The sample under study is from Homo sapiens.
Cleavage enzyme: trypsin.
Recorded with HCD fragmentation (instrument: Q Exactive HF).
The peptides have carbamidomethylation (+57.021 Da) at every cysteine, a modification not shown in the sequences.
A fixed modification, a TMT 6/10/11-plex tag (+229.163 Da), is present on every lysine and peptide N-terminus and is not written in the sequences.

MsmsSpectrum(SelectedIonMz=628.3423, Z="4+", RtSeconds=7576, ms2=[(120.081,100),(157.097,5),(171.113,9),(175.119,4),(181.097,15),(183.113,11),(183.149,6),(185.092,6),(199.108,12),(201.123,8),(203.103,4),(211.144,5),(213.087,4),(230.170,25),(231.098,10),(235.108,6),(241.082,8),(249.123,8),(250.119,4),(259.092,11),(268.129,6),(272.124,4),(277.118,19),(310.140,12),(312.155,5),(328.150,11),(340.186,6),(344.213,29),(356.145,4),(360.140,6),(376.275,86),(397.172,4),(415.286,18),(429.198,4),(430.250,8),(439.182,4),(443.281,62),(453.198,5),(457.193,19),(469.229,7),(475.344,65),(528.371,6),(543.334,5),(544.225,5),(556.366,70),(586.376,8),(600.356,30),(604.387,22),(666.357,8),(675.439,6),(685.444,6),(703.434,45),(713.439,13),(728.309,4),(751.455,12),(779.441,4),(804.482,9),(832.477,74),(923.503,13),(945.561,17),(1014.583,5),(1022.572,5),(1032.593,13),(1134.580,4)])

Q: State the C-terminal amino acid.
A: The residue is lysine (K).

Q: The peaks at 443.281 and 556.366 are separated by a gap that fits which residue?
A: They sit 113.085 apart, and that matches leucine or isoleucine (L/I) (residue mass 113.084).

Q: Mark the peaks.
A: 376.28 is y(1) | 475.34 is y(2) | 604.39 is y(3) | 751.46 is y(4) | 923.50 is y(6) | 1022.57 is y(7) | 344.21 is b(1) | 443.28 is b(2) | 556.37 is b(3) | 703.43 is b(4) | 832.48 is b(5) | 945.56 is b(6) | 1032.59 is b(7) | 586.38 is y(3)-H2O | 1134.58 is y(8)-NH3 | 1014.58 is b(7)-H2O | 415.29 is a(2) | 528.37 is a(3) | 675.44 is a(4) | 804.48 is a(5) | 157.10 is int(VG) | 171.11 is int(PT-CO) | 181.10 is int(PT-H2O) | 183.11 is int(IS-H2O) | 185.09 is int(SP) | 199.11 is int(PT) | 201.12 is int(IS) | 203.10 is int(TE-CO) | 213.09 is int(TE-H2O) | 231.10 is int(TE) | 241.08 is int(EE-H2O) | 249.12 is int(FE-CO) | 259.09 is int(EE) | 272.12 is int(VGD) | 277.12 is int(FE) | 310.14 is int(PTE-H2O) | 328.15 is int(PTE) | 360.14 is int(TEE) | 457.19 is int(PTEE) | 120.08 is imm F | 230.17 is whole tag

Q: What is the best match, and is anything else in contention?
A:
1) NVIFEISPTEEVGDFEVK, 0.99

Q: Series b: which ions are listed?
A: b1, b2, b3, b4, b5, b6 and b7.

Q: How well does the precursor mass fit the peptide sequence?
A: Theory gives m/z 628.3412; the error is then +1.7 ppm.

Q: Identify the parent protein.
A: Ras GTPase-activating-like protein IQGAP1 (IQGAP1, P46940), residues 1587 to 1604.

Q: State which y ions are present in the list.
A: y1, y2, y3, y4, y6 and y7.